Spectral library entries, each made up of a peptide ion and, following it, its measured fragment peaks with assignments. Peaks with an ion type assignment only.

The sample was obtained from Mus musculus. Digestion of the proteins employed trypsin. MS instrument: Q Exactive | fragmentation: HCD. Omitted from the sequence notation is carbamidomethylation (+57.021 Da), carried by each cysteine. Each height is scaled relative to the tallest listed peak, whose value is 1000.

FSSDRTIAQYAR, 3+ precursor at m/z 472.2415
{101.071, 46} imm(Q)
{112.087, 40} imm(R-17)
{120.081, 1000} imm(F)
{136.076, 140} imm(Y)
{158.092, 38} y1-17
{175.119, 304} y1
{207.114, 130} a2
{235.108, 45} b2
{489.778, 124} y8^2+
{537.276, 39} y4
{590.808, 167} y10^2+
{608.314, 79} y5
{625.812, 58} y11-17^2+
{634.322, 342} y11^2+
{807.406, 39} b7
Confidence in the match: 99%

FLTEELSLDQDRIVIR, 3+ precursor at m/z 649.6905
{173.128, 164} int. LS-28
{175.118, 166} y1
{187.144, 52} int. LT-28
{197.128, 56} int. LT-18
{201.124, 109} int. LS
{203.103, 81} int. TE-28
{215.139, 59} int. LT
{231.097, 125} int. TE
{233.164, 578} a2
{261.159, 267} b2
{328.728, 48} y5^2+
{360.139, 68} int. TEE
{450.272, 197} y7^2+
{564.329, 51} y9^2+
{607.842, 240} y10^2+
{664.390, 197} y11^2+
{728.907, 298} y12^2+
{784.426, 272} y13-18^2+
{793.429, 244} y13^2+
{843.952, 1000} y14^2+
{900.493, 80} y15^2+
{1197.659, 49} y10-17
Confidence in the match: 99%

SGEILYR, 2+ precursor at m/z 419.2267
{60.045, 262} a1
{84.045, 223} imm(E-18)
{86.097, 1000} imm(L/I)
{102.055, 438} imm(E)
{117.066, 252} a2
{136.076, 819} imm(Y)
{145.061, 457} b2
{175.119, 310} y1
{256.092, 51} b3-18
{274.103, 313} b3
{338.183, 207} y2
{451.266, 362} y3
{564.350, 269} y4
{693.389, 57} y5
Confidence in the match: 99%